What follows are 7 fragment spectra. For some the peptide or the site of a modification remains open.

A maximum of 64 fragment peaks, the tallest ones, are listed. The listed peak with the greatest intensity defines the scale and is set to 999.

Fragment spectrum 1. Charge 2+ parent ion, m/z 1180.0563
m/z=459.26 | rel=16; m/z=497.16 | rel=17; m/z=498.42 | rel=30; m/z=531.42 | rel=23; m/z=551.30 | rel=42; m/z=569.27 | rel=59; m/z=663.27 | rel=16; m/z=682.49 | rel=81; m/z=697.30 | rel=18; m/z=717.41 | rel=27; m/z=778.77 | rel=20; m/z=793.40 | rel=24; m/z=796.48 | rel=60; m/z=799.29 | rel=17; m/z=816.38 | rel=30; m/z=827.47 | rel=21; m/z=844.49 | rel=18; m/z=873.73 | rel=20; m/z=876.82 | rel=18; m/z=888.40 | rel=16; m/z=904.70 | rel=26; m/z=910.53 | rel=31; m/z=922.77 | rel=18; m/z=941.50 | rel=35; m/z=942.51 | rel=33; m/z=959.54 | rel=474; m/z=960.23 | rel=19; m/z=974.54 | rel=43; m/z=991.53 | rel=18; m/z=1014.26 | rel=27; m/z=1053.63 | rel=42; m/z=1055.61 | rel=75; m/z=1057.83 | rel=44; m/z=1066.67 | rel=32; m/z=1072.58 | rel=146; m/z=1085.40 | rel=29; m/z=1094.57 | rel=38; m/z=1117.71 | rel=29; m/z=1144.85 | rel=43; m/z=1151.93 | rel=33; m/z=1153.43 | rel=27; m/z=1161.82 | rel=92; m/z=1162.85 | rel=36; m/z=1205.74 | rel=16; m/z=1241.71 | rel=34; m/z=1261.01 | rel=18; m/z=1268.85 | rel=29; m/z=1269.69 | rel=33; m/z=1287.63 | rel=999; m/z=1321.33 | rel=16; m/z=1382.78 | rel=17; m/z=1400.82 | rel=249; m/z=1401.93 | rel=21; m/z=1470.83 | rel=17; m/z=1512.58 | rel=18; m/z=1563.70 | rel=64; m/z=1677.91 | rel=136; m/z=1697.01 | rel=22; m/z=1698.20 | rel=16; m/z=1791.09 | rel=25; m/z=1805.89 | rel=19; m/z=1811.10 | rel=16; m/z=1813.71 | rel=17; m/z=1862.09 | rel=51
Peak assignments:
- 531.42: y4
- 717.41: y6 +DA
- 974.54: y8 +EQ
- 1287.63: y11 +PSE
- 1400.82: y12 +L
- 1563.70: y13 +Y
- 1677.91: y14 +N
- 1791.09: y15 +I
- 1862.09: y16 +A
- 498.42: b5
- 569.27: b6 +A
- 682.49: b7 +I
- 796.48: b8 +N
- 959.54: b9 +Y
- 1072.58: b10 +L
- 827.47: y7-18
- 1269.69: y11-18
- 551.30: b6-18
- 941.50: b9-18
- 1055.61: b10-17
- 1401.93: y12 iso1
Candidates: {"[+26.0157]-EGADVAINYLPSEEQDAQEVR": 0.35}

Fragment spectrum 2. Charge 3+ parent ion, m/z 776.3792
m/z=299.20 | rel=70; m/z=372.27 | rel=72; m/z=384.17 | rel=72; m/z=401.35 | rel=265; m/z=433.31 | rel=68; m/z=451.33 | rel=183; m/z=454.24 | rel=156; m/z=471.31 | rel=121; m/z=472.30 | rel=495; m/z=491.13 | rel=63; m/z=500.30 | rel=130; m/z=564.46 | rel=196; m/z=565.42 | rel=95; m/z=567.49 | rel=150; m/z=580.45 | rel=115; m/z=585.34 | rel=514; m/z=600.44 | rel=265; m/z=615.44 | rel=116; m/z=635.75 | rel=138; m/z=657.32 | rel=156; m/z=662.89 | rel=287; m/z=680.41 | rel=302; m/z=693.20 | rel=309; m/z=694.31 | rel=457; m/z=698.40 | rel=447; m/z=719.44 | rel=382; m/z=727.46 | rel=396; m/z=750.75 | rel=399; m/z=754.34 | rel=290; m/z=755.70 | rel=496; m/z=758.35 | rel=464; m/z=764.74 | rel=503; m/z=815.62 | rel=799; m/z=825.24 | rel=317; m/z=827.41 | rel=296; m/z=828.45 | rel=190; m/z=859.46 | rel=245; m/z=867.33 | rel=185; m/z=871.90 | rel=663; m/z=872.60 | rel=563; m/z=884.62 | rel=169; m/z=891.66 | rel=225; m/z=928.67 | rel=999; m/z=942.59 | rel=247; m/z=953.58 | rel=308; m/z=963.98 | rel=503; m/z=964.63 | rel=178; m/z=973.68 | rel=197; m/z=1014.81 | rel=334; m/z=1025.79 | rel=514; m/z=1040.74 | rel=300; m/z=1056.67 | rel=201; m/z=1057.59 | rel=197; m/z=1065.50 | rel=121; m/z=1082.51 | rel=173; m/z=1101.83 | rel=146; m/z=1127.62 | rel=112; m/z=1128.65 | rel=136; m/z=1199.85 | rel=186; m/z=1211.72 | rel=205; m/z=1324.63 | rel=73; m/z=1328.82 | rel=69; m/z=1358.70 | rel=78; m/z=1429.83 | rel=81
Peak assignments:
- 401.35: y3 +TDR[+10.0083]
- 472.30: y4 +A
- 585.34: y5 +I
- 698.40: y6 +I
- 827.41: y7 +E
- 657.32: b6
- 884.62: b8 +NL
- 615.44: b11^2 +TDE
- 1358.70: b12 +E
- 1429.83: b13 +A
- 750.75: b14^2 +A
- 815.62: b15^2 +E
- 871.90: b16^2 +I
- 928.67: b17^2 +I
- 963.98: b18^2 +A
- 1014.81: b19^2 +T
- 384.17: y3-17
- 454.24: y4-18
- 1324.63: y12-18
- 662.89: y12-18^2
- 891.66: y16-18^2
- 1040.74: y19-18^2
- 754.34: b7-17
- 1082.51: b10-18
- 500.30: a5
- 828.45: y7 iso1
Candidates: {"TQQGIENLTDEEAAEIIATDR[+10.0083]": 0.90}

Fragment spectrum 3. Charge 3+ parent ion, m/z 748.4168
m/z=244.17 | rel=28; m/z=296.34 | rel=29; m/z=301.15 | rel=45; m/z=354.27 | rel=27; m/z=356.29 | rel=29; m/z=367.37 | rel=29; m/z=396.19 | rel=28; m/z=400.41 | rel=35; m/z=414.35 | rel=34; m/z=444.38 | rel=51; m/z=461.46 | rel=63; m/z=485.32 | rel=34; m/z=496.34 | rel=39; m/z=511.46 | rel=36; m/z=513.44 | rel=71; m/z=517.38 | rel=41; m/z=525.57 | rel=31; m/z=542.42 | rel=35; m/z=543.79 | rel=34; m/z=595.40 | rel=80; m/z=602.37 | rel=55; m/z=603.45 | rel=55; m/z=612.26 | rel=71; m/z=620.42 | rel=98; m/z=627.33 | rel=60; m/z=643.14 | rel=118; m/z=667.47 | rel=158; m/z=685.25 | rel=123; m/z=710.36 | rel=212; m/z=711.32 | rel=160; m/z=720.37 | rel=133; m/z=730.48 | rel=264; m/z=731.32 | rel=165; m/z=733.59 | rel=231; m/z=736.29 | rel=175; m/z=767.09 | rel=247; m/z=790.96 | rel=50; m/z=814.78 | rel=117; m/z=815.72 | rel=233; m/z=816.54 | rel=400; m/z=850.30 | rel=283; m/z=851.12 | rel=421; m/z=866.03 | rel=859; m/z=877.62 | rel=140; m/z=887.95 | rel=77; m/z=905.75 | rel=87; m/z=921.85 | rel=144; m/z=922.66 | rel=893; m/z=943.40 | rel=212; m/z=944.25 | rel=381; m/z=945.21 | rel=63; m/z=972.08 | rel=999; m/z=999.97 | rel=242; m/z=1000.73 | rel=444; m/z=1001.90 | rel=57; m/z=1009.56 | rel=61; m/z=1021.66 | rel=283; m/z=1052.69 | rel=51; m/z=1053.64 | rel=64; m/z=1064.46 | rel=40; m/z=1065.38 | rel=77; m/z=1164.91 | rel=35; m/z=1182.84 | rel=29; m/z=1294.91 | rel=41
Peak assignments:
- 816.54: y14^2
- 866.03: y15^2 +V
- 922.66: y16^2 +L
- 972.08: y17^2 +V
- 301.15: b3 +SNV
- 400.41: b4 +V
- 513.44: b5 +L
- 612.26: b6 +V
- 496.34: b5-17
- 595.40: b6-17
- 485.32: a5
- 710.36: y12^2 or b14-18^2
- 767.09: y13^2 or b15-18^2
Candidates: {"SNVVLVVIDAEQGIIEQDK[+8.0142]R[+10.0083]": 0.90}

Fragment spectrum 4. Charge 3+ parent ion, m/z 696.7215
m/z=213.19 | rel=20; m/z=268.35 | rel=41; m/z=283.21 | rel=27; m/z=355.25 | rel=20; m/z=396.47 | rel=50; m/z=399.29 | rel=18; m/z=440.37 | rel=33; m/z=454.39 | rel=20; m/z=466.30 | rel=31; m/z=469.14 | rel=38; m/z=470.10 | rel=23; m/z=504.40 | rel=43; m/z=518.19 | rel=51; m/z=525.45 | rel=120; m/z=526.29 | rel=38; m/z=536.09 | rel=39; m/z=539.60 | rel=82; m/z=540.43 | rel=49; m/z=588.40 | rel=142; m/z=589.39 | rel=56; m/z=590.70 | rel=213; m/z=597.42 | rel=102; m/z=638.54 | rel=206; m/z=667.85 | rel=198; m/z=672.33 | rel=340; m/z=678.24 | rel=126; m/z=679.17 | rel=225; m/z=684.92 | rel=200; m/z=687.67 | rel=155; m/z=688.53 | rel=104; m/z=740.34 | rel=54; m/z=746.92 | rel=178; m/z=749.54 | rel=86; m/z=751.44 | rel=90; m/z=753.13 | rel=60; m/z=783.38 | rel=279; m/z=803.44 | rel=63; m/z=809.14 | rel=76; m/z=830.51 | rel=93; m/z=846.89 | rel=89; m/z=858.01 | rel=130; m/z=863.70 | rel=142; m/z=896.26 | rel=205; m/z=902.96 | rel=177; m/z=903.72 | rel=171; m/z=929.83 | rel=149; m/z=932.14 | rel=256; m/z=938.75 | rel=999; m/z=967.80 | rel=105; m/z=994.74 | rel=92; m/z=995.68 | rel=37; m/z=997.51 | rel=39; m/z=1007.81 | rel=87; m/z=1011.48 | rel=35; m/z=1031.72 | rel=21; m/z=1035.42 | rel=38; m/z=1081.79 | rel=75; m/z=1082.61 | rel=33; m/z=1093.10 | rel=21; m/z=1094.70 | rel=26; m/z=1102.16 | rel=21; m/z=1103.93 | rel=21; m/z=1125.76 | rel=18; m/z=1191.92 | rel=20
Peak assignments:
- 283.21: y3 +GAK[+8.0142]
- 396.47: y4 +L
- 525.45: y5 +E
- 638.54: y6 +L
- 751.44: y7 +L
- 440.37: y8^2 +Q
- 994.74: y9 +D
- 1081.79: y10 +S
- 809.14: y15^2
- 902.96: y17^2 +ST
- 938.75: y18^2 +A
- 213.19: b2 +VI
- 1007.81: b10
- 504.40: b10^2
- 1094.70: b11 +S
- 846.89: b16^2
- 932.14: b18^2 +LG
- 967.80: b19^2 +A
- 929.83: y18-18^2
- 454.39: b5-18
- 526.29: y5 iso1
- 995.68: y9 iso1
- 1082.61: y10 iso1
Candidates: {"VIASTGK[+8.0142]QDVSDQLLELGAK[+8.0142]": 0.99}

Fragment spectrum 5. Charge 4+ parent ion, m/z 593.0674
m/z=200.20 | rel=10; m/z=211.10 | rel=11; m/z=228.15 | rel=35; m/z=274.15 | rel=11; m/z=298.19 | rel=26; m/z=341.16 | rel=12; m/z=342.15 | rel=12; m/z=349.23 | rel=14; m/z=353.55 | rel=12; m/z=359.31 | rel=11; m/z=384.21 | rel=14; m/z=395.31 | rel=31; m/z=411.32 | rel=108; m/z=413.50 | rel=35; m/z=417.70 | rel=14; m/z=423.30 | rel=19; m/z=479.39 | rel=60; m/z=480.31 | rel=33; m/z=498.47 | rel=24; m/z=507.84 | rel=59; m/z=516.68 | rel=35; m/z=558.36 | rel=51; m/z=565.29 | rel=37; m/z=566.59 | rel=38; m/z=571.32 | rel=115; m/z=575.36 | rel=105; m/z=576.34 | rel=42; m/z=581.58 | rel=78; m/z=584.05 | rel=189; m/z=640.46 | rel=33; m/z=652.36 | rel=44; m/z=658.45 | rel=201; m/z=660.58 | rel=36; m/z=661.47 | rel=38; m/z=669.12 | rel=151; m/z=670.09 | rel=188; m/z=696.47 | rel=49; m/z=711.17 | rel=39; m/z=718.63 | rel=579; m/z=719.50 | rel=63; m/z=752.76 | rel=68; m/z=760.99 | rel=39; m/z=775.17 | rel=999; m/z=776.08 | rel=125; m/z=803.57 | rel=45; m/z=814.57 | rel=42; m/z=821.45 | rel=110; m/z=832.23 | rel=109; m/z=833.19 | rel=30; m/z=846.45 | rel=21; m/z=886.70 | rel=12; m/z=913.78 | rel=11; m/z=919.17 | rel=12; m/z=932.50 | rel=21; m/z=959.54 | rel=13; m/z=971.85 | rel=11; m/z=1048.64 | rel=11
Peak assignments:
- 298.19: y2 +LR[+10.0083]
- 658.45: y6
- 821.45: y7 +Y
- 411.32: y7^2
- 584.05: b11^2
- 670.09: b13^2 +GD
- 718.63: b14^2 +P
- 775.17: b15^2 +L
- 571.32: b16^3 +Y
- 640.46: y6-18
Candidates: {"VHLAEIGHPVIGDPLYGDSTLR[+10.0083]": 0.90}

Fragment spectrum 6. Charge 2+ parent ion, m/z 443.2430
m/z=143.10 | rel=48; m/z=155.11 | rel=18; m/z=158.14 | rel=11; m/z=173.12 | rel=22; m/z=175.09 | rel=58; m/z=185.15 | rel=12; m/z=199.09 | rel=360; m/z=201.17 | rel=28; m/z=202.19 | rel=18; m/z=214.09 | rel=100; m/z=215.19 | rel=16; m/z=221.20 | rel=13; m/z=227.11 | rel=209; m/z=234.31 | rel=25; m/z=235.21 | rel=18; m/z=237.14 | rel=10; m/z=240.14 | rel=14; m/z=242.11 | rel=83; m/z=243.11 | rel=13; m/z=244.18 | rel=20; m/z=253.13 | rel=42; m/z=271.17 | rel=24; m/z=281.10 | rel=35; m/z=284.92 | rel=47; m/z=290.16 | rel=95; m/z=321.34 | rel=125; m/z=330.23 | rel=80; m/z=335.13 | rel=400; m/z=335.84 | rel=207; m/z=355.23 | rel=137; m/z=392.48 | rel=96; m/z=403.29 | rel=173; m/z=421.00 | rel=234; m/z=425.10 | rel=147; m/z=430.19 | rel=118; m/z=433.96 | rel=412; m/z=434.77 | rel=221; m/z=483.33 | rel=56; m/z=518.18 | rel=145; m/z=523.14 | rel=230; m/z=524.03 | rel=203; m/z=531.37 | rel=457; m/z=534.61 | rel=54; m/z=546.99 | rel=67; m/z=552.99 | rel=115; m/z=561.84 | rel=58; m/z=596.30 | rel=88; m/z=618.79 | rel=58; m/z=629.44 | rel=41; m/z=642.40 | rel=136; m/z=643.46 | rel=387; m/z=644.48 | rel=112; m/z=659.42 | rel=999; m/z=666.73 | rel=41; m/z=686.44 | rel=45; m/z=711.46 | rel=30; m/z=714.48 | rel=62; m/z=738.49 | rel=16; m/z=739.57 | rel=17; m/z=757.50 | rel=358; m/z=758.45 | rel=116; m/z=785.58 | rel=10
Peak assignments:
- 175.09: y1 +R
- 290.16: y2 +D
- 403.29: y3 +I
- 531.37: y4 +Q
- 659.42: y5 +Q
- 330.23: y5^2
- 227.11: b2 +[+26.0157]-SL
- 355.23: b3 +Q
- 483.33: b4 +Q
- 596.30: b5 +I
- 711.46: b6 +D
- 642.40: y5-17
- 321.34: y5-18^2
- 199.09: a2
- 433.96: prec-18^2
Candidates: {"[+26.0157]-SLQQIDR": 0.80}

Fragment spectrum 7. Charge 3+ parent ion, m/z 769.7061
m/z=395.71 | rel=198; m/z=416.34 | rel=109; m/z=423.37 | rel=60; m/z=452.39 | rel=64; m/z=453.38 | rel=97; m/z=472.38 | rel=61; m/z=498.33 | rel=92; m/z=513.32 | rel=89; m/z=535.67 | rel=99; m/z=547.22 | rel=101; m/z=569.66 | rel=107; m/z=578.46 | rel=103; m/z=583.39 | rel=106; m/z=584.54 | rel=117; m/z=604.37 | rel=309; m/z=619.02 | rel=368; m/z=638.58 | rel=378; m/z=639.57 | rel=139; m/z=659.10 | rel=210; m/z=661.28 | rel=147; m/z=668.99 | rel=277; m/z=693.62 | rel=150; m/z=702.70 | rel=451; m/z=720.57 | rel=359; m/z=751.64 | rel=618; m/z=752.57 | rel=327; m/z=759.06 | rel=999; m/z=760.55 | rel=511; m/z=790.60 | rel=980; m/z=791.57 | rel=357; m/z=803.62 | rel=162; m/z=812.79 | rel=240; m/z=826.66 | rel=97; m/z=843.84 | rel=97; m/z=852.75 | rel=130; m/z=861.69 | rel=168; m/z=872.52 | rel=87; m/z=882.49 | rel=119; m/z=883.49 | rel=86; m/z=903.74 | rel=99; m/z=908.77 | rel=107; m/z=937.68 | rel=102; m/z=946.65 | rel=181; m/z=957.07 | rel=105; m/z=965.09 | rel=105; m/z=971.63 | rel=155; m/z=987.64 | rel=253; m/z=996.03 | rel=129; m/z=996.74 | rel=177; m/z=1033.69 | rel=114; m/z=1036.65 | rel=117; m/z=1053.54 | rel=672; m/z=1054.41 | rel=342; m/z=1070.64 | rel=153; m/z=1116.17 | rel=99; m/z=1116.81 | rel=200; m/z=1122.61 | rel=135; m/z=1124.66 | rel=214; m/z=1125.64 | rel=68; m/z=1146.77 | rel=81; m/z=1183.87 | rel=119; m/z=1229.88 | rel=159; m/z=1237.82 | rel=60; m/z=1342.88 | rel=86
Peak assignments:
- 416.34: y4
- 547.22: y5 +M
- 604.37: y6 +G
- 882.49: y8 +DY
- 996.74: y9 +N
- 1053.54: y10 +G
- 1124.66: y11 +A
- 668.99: y13^2 +VL
- 803.62: y16^2 +GLV
- 872.52: b8
- 971.63: b9 +V
- 1070.64: b10 +V
- 1183.87: b11 +L
- 852.75: b16^2
- 946.65: b18^2 +GM
- 937.68: b18-18^2
- 583.39: b5-18 or b11-18^2
- 619.02: b12-18^2 or y12^2
- 883.49: y8 iso1
- 1054.41: y10 iso1
- 1125.64: y11 iso1
Candidates: {"YK[+8.0142]EDGTGLVVLAGNDYGMGSSR[+10.0083]": 0.99}

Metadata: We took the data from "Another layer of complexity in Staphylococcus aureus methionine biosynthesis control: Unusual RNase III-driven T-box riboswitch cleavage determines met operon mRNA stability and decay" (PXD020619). The sample was taken from Staphylococcus aureus subsp. aureus str. Newman. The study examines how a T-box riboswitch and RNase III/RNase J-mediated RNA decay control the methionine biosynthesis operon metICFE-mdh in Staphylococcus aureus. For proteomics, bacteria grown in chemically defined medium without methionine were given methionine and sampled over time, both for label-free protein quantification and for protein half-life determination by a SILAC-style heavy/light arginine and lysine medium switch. Proteins were proteolysed with trypsin. Expect fragment mass errors of up to 0.5 m/z.